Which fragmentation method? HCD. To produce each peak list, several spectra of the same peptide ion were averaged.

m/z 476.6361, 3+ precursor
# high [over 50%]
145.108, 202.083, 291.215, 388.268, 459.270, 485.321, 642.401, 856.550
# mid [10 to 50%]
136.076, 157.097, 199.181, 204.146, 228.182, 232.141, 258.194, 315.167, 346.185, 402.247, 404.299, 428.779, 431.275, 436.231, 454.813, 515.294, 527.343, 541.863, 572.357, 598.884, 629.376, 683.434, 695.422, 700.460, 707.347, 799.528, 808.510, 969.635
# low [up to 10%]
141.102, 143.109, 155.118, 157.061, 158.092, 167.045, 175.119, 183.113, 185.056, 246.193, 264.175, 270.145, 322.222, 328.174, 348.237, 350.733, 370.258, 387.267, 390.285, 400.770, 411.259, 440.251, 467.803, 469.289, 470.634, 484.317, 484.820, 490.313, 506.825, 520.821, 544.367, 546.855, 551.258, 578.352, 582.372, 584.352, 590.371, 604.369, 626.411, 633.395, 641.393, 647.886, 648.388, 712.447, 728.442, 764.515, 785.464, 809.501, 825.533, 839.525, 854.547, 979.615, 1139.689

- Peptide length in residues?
  Its length is 11 residues.

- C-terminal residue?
  Lysine, i.e. K.

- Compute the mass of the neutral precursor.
  (m/z − 1.00728) × 3 = 1426.886 Da.

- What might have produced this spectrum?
  1. [iTRAQ4plex]-SNIIGVGVRPK[iTRAQ4plex], probability 99%

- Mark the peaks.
    291.215 y1
  388.268 y2
  544.367 y3
  322.222 y4^2+
  700.460 y5
  350.733 y5^2+
  799.528 y6
  856.550 y7
  428.779 y7^2+
  969.635 y8
  485.321 y8^2+
  541.863 y9^2+
  598.884 y10^2+
  232.141 b1
  346.185 b2
  459.270 b3
  572.357 b4
  629.376 b5
  728.442 b6
  785.464 b7
  520.821 b9^2+
  370.258 y2-H2O
  527.343 y3-NH3
  264.175 y3-NH3^2+
  626.411 y4-NH3
  683.434 y5-NH3
  839.525 y7-NH3
  590.371 y10-NH3^2+
  328.174 b2-H2O
  204.146 a1
  431.275 a3
  470.634 parent-H2O^3+
  157.097 int. GV
  145.108 cleaved tag

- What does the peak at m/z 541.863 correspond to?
  m/z 541.863 represents y9^2+, namely the last 9 residues (IIGVGVRPK), charge 2+.

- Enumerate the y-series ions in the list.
  y1, y2, y3, y4, y5, y6, y7, y8, y9 and y10.

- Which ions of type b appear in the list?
  b1, b2, b3, b4, b5, b6, b7 and b9.